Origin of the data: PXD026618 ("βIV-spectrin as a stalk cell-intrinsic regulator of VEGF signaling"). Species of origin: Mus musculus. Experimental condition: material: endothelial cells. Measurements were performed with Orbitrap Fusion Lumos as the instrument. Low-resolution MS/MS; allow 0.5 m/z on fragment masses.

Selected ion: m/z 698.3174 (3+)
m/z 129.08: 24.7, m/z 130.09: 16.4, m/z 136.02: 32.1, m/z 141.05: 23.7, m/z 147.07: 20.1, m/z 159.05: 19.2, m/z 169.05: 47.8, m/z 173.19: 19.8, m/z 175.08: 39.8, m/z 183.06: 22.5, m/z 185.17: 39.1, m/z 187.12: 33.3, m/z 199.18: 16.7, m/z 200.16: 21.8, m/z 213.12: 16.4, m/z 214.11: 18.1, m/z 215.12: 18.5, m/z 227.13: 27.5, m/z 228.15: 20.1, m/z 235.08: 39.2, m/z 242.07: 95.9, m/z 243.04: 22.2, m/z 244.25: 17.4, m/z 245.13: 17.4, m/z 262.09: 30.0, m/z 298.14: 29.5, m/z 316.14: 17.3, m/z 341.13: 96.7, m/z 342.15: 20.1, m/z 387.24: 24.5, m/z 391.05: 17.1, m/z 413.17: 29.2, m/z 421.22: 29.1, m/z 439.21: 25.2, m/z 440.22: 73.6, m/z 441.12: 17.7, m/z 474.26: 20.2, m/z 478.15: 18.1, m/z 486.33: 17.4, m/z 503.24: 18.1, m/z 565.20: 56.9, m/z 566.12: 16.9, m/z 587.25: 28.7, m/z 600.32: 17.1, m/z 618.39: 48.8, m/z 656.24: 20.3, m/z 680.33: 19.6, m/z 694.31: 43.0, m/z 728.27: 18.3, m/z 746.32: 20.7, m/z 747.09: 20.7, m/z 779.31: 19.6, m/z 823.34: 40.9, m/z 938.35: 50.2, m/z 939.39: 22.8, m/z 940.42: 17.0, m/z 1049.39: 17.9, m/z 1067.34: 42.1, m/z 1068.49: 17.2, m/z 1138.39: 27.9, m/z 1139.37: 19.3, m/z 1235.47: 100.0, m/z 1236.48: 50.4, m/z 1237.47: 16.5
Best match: [Acetyl]-AQVVM[Oxidation]SALPAEDEESSESR - 99%
Modifications: acetylation on the N-terminus and oxidation on M5
Formula: C84H137N23O37S
Monoisotopic mass: 2091.9266 Da
Precursor error: +1.8 ppm
Matched intensity: 55%
Cleavages seen: 15 of 18
Taxon: Mus musculus
Neutral mass: 2091.930 Da
Order not shown by the fragments: A1-Q2, S6-L8
What each peak is: 175.08 -> y_1; 262.09 -> y_2; 391.05 -> y_3; 478.15 -> y_4; 565.20 -> y_5; 694.31 -> y_6; 823.34 -> y_7; 938.35 -> y_8; 1067.34 -> y_9; 1138.39 -> y_10; 1235.47 -> y_11; 618.39 -> y_11++; 242.07 -> b_2; 341.13 -> b_3; 440.22 -> b_4; 587.25 -> b_5; 245.13 -> y_2-NH3; 1049.39 -> y_9-H2O; 656.24 -> b_6-H2O; 728.27 -> b_7-NH3; 214.11 -> a_2; 441.12 -> b_4 M+1; 566.12 -> y_5 M+1; 939.39 -> y_8 M+1; 1068.49 -> y_9 M+1; 1139.37 -> y_10 M+1; 1236.48 -> y_11 M+1